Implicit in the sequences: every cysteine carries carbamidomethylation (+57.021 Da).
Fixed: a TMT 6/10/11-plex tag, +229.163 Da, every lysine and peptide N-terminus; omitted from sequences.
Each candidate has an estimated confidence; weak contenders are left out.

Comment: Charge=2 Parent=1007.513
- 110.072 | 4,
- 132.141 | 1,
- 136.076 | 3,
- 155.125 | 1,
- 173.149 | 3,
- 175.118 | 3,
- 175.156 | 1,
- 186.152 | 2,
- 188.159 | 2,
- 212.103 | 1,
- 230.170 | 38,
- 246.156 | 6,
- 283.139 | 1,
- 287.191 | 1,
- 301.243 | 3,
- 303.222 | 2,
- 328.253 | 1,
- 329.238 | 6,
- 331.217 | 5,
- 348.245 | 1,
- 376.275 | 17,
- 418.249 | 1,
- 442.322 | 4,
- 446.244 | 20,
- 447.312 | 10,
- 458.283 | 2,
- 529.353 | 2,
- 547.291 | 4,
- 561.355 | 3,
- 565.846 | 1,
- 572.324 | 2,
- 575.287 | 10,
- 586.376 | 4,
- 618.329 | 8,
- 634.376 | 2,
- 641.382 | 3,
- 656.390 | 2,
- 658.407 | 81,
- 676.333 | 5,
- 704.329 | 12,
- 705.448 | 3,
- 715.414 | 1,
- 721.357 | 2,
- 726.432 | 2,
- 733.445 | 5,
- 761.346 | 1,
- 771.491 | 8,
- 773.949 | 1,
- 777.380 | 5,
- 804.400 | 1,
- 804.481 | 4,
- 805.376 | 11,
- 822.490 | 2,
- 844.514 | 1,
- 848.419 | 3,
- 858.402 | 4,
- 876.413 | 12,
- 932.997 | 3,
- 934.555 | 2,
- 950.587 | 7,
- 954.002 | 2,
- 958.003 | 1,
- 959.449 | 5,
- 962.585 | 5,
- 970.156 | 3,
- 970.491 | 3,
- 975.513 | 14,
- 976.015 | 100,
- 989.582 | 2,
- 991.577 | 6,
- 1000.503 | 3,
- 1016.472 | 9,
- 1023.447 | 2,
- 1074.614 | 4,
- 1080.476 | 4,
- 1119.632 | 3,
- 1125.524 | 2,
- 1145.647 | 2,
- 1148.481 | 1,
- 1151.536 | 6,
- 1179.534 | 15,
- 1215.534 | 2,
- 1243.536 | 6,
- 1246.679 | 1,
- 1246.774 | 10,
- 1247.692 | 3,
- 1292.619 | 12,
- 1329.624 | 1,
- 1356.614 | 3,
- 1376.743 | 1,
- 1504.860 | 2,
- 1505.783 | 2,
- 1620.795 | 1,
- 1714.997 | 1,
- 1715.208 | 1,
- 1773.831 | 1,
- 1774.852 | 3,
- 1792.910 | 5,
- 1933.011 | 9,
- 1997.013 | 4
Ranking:
  TDEETAM(+15.99)GYIPNAK, probability 0.99
Molecular formula: C81[13C]8H142N18[15N]2O30S
Cleavages seen: 13 of 13
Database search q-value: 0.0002
Neutral mass: 2013.011 Da
Residues whose order the peaks leave open: none
Peaks accounted for: y1 at 376.275, y2 at 447.312, y3 at 561.355, y4 at 658.407, y5 at 771.491, y6 at 934.555, y7 at 991.577, b1 at 331.217, b2 at 446.244, b3 at 575.287, b4 at 704.329, b5 at 805.376, b6 at 876.413, b7 at 1023.447, b8 at 1080.476, b9 at 1243.536, b10 at 1356.614, y4-NH3 at 641.382, y8-CH4SO at 1074.614, y9-CH4SO at 1145.647, b6-H2O at 858.402, b7-CH4SO at 959.449, b8-CH4SO at 1016.472, b9-CH4SO at 1179.534, b10-CH4SO at 1292.619, a1 at 303.222, a2 at 418.249, a3 at 547.291, a4 at 676.333, a5 at 777.380, a6 at 848.419, a9 at 1215.534, precursor-CH4SO^2 at 975.513, int PNA at 283.139, Y immonium at 136.076, cleaved tag at 230.170

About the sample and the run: Material from Staphylococcus aureus was analysed. Recorded for this sample: tmt mix: ticagrelor doses and temperatures (2D thermal proteome profiling). Protease: trypsin. Spectrometer: Q Exactive.